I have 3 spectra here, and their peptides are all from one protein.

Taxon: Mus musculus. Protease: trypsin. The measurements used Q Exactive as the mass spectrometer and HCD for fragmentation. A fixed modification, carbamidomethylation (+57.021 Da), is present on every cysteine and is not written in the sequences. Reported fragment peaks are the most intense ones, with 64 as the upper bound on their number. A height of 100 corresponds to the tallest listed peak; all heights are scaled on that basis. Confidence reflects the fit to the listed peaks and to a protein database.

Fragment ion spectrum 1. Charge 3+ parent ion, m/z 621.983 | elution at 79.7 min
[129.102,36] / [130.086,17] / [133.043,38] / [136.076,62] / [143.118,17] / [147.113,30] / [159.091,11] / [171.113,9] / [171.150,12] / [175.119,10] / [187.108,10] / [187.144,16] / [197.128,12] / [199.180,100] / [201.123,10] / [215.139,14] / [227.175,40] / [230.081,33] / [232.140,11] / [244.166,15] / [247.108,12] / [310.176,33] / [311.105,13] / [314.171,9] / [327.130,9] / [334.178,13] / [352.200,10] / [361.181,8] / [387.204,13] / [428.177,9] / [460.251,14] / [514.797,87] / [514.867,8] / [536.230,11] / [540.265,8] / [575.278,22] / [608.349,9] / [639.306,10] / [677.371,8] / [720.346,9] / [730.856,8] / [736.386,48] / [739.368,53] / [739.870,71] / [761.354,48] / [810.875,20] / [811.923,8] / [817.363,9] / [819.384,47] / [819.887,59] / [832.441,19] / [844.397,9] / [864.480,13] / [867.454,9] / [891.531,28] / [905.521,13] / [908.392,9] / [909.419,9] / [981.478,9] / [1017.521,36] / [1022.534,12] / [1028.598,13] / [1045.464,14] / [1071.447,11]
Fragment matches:
y1-H2O	129.102
y1-NH3	130.086
imm C(cam)	133.043
imm Y	136.076
y1	147.113
imm W	159.091
a2	199.180
b2	227.175
y2	310.176
int PDN	327.130
b3	387.204
int PDNT	428.177
y4	540.265
y12-NH3 2+	730.856
y6	736.386
y12 2+	739.368
y12 2+ 13C	739.870
y13-NH3 2+	810.875
y13 2+	819.384
y13 2+ 13C	819.887
y7	864.480
Potential peptides: {"LLCPDNTWKPVTEYK": "99%"}

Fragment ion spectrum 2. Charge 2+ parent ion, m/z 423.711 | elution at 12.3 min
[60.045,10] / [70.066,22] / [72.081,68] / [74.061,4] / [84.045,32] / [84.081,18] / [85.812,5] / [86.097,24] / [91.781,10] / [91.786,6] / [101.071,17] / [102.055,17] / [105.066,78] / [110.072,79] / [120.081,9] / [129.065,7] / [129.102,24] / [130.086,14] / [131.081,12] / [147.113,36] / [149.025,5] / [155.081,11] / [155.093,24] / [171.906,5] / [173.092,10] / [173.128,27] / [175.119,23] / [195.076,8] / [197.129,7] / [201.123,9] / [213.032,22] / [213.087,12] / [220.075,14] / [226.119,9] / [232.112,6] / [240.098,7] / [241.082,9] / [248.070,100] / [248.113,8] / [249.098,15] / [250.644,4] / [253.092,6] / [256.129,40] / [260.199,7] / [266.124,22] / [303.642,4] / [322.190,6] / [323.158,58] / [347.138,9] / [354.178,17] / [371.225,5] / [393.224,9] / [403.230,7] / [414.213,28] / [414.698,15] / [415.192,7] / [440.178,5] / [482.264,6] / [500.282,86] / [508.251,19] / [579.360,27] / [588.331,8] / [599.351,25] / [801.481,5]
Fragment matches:
a1	60.045
imm P	70.066
imm V	72.081
imm Q-NH3	84.045
imm K-NH3	84.081
imm Q	101.071
y1-H2O	129.102
y1-NH3	130.086
y1	147.113
a2	220.075
int PGA	226.119
b2	248.070
y5 2+	250.644
b3	347.138
int PGAQ	354.178
y4	403.230
y5	500.282
y6	599.351
Potential peptides: {"SCVPGAQK": "98%"}

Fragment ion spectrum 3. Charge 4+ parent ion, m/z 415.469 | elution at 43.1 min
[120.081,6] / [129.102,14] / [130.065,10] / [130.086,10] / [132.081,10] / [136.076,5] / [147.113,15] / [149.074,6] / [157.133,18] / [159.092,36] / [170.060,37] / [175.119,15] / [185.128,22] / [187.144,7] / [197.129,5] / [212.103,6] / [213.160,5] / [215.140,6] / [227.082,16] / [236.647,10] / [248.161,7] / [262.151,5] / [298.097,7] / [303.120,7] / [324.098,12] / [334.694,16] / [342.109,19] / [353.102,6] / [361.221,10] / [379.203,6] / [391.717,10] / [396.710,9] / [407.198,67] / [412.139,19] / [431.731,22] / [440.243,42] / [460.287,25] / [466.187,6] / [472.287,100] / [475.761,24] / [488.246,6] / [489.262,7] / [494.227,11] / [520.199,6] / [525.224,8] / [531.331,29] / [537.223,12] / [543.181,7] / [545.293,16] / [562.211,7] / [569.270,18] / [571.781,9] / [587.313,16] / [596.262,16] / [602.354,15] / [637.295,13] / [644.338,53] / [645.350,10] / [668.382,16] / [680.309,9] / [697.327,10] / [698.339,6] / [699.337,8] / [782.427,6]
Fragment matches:
y1	175.119
y2	262.151
y6 2+	334.694
y3	361.221
y7 2+	391.717
b3	412.139
y8-NH3 2+	431.731
y8 2+	440.243
y4	460.287
y9 2+	475.761
b4	525.224
y5	531.331
b5	596.262
y6	668.382
y7	782.427
Potential peptides: {"NCHLAIAPNHAVVSR": "99%"}

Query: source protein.
Lactotransferrin (Ltf, P08071).

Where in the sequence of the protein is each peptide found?
SCVPGAQK (174-181), LLCPDNTWKPVTEYK (247-261), NCHLAIAPNHAVVSR (604-618).

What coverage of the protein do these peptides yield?
The coverage comes to 38 of 707 residues, or 5%.